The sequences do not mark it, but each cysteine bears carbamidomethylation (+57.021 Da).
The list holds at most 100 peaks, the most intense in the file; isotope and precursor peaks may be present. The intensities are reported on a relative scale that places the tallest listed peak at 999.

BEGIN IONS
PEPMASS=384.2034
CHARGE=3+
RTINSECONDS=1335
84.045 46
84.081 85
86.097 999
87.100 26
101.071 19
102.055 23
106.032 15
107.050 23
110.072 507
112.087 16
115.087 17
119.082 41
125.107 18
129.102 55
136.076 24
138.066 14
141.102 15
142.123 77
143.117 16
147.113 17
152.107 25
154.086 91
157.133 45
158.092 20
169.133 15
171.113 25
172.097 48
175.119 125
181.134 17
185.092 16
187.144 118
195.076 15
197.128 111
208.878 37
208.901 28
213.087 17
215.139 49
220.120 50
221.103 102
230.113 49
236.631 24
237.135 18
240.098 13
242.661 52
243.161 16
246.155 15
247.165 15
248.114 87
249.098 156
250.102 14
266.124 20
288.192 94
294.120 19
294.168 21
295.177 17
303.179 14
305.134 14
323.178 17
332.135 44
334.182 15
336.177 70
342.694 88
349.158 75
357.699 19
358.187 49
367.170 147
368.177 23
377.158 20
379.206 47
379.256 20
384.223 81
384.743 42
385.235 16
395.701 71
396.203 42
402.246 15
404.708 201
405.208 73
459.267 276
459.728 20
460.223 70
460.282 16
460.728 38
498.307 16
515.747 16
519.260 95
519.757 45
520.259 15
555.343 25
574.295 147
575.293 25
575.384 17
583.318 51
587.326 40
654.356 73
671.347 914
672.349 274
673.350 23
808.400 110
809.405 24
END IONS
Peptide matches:
1) LTQHPDGGVAR, very high, 99%
Modified residues: none
Formula: C48H79N17O16
Theoretical neutral mass: 1149.5891 Da
Precursor error: -0.6 ppm
Intensity explained: 68%
Bonds covered: 9 of 10
Source protein: Probable allantoicase (alc, A0A9R0U794)
Protein's organism: Amycolatopsis mediterranei
Measured neutral mass: 1149.588 Da
Order not fixed by the main ion series: G8-V9
Peak annotations: imm Q-NH3 84.05 | imm L/I 86.10 | imm L/I isotope 87.10 | imm Q 101.07 | imm H 110.07 | imm R-NH3 112.09 | int VA-CO 143.12 | y1-NH3 158.09 | int VA 171.11 | y1 175.12 | int PD-CO 185.09 | a2 187.14 | b2-H2O 197.13 | int PD 213.09 | b2 215.14 | int TQ 230.11 | y2 246.16 | int QH 266.12 | y7 2+ 336.18 | int TQH 367.17 | int TQH isotope 368.18 | y8-H2O 2+ 395.70 | y8-H2O 2+ isotope 396.20 | y4 402.25 | y8 2+ 404.71 | y8 2+ isotope 405.21 | y5 459.27 | y9-H2O 2+ 459.73 | y9-NH3 2+ 460.22 | y9-NH3 2+ isotope 460.73 | y10 2+ 519.26 | y10 2+ isotope 519.76 | y10 2+ 2nd isotope 520.26 | y6 574.30 | y6 isotope 575.29 | y7 671.35 | y7 isotope 672.35 | y7 2nd isotope 673.35 | y8 808.40 | y8 isotope 809.41

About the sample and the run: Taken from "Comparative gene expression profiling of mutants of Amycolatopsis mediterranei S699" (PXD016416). Sample: Amycolatopsis mediterranei S699. Recorded for this sample: material: cells. Proteins were subjected to digestion with trypsin. Acquisition instrument: Q Exactive.